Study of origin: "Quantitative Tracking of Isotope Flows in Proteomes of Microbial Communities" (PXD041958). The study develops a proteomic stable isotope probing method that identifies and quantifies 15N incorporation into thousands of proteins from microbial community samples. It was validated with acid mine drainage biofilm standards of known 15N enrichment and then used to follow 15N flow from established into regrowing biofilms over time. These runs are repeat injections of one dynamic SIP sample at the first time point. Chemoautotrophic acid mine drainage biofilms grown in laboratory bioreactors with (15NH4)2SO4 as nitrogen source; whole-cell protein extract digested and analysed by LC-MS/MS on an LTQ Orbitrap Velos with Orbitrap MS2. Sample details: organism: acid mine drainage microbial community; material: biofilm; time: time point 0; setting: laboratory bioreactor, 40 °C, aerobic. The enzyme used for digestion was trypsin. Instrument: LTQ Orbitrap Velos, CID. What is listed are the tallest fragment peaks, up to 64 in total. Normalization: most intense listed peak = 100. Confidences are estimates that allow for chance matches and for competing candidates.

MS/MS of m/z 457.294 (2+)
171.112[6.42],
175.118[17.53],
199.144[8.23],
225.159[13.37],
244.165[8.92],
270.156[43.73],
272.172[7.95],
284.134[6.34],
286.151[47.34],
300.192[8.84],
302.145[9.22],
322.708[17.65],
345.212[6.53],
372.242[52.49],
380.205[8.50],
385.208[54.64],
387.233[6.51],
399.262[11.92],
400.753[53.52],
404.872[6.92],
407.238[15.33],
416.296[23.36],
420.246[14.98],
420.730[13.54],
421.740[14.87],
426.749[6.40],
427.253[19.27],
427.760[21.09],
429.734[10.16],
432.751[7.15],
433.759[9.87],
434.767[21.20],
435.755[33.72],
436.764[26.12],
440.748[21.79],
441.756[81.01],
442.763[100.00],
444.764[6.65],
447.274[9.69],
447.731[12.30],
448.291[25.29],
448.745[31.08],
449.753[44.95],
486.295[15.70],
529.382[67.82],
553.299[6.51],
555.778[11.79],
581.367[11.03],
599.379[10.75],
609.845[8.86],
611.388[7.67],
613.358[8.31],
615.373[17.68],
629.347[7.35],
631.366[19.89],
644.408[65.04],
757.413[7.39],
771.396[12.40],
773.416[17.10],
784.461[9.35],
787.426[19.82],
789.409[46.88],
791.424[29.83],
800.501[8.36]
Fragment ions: {"y1 +R": 175.12, "y3 +IK": 416.30, "y4 +I": 529.38, "y5 +N[Deamidated]": 644.41, "y5++": 322.71, "y6++ +V": 372.24, "y7 +G": 800.50, "y7++": 400.75, "b2 +IG": 171.11, "b4 +VN[Deamidated]": 385.21, "precursor-H2O++": 448.29}
Leading candidate: IGVN[Deamidated]IIKR
Confidence in the match: firm, 99%
Modified residues: deamidation on N4
Intensity explained: 28%
Bond coverage: 6 of 7